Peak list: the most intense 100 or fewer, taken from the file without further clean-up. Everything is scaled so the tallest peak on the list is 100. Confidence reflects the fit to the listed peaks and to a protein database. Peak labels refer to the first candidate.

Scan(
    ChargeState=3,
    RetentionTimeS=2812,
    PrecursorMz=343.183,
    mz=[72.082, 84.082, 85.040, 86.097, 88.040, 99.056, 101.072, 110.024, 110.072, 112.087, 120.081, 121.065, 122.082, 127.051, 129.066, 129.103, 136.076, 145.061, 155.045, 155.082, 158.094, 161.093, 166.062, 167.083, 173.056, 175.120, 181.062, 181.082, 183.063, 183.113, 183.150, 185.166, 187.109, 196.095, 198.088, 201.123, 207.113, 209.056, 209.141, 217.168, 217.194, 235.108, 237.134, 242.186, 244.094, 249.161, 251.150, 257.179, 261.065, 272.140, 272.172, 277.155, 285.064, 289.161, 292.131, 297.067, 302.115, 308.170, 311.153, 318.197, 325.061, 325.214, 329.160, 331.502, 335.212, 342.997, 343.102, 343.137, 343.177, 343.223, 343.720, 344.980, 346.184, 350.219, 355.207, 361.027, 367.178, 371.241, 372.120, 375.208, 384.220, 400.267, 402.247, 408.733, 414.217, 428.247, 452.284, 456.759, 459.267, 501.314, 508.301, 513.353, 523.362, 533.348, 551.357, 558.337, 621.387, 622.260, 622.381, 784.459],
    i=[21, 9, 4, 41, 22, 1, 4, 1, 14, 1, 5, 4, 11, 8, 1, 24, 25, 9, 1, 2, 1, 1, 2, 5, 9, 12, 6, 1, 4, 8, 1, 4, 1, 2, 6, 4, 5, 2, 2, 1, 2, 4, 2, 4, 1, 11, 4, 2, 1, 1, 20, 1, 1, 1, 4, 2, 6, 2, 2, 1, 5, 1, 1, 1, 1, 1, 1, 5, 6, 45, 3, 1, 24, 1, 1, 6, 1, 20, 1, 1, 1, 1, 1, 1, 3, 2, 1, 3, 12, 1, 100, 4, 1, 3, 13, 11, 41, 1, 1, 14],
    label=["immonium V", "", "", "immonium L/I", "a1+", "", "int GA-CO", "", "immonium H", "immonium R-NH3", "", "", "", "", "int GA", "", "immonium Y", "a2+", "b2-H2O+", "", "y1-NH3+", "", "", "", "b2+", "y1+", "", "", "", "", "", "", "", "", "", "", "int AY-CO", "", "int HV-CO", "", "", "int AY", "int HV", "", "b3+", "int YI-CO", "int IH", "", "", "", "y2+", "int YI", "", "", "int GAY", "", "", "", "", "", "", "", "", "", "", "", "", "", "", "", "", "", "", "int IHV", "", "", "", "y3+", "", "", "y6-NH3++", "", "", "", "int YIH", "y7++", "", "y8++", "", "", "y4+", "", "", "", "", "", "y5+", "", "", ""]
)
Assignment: DGAYIHVPR [almost certain, 99%]
Formula: C46H70N14O13; Monoisotopic mass: 1026.5247 Da; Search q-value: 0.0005; Organism: Homo sapiens; Observed mass: 1026.527 Da; Order taken from the database: none

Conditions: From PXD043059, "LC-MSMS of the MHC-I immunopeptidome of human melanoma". The sample derives from Homo sapiens. Recorded for this sample: extract: MHC class I immunoprecipitated peptides. Note that the peptides were measured with no protease digestion. Instrument: orbitrap.